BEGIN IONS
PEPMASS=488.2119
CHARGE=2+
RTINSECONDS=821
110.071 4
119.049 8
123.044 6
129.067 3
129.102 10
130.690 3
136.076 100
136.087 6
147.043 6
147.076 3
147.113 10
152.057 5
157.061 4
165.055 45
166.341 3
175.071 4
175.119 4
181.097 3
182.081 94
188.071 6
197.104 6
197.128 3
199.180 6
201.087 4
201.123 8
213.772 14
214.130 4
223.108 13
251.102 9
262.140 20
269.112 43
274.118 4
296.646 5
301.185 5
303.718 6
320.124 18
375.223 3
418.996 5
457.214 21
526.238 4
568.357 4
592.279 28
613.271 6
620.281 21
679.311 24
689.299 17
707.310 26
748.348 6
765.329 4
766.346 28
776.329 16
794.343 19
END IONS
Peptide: GRENYSSY
Probability: 0.99
Calculated monoisotopic mass: 974.4094 Da
Matched intensity: 64%
From protein: DBIRD complex subunit ZNF326 (ZNF326, Q5BKZ1)
Location: 150-157
Termini: one end was not made by the enzyme
Assigned peaks:
* 182.081 = y1
* 269.112 = y2
* 214.130 = b2
* 457.214 = b4
* 620.281 = b5
* 707.310 = b6
* 794.343 = b7
* 251.102 = y2-H2O
* 197.104 = b2-NH3
* 689.299 = b6-H2O
* 776.329 = b7-H2O
* 592.279 = a5
* 679.311 = a6
* 766.346 = a7
* 147.076 = int(SS-CO)
* 157.061 = int(SS-H2O)
* 175.071 = int(SS)
* 136.076 = imm(Y)

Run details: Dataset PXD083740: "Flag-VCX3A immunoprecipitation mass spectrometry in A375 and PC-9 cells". Derived from Homo sapiens. Sample conditions: material: nuclear extract; genotype: doxycycline-inducible 3xFlag-VCX3A; extract: anti-Flag immunoprecipitate. Enzyme: trypsin. Mass spectrometer Q Exactive HF, fragmentation HCD.